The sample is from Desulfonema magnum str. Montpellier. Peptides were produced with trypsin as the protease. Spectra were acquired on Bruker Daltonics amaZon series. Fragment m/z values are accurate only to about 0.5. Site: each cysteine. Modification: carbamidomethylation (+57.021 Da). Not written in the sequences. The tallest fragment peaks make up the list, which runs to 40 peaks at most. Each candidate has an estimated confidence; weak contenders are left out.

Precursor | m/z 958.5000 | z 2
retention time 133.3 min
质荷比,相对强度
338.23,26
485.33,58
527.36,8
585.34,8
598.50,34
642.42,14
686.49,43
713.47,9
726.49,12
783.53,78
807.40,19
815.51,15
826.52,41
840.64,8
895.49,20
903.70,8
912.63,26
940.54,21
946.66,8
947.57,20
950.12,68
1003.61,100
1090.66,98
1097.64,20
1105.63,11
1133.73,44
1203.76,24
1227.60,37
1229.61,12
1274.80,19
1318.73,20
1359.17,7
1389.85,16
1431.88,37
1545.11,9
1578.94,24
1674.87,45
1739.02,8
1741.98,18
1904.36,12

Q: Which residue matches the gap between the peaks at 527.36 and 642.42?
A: The peaks are 115.06 apart, matching aspartate (D) with residue mass 115.03.

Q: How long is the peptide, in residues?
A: A total of 17 residues.

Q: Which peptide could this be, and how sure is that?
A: IQEGVDALSGYGQIFYR (99%)

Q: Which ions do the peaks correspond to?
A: 338.23: y2; 485.33: y3; 527.36: b5; 598.50: y4; 642.42: b6; 686.49: y12-H2O++; 713.47: b7; 726.49: y5; 783.53: y6; 826.52: b8; 895.49: b9-H2O; 946.66: y7; 1003.61: y8; 1090.66: y9; 1105.63: a11; 1133.73: b11; 1203.76: y10; 1274.80: y11; 1318.73: b13; 1389.85: y12; 1431.88: b14; 1578.94: b15; 1674.87: y15; 1741.98: b16

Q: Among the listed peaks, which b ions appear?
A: b5, b6, b7, b8, b11, b13, b14, b15 and b16.

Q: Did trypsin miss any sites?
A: No missed sites.

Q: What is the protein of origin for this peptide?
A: Propionyl-CoA carboxylase beta chain (pccB, A0A975BR10), residues 137 to 153.

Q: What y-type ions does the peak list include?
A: y2, y3, y4, y5, y6, y7, y8, y9, y10, y11, y12 and y15.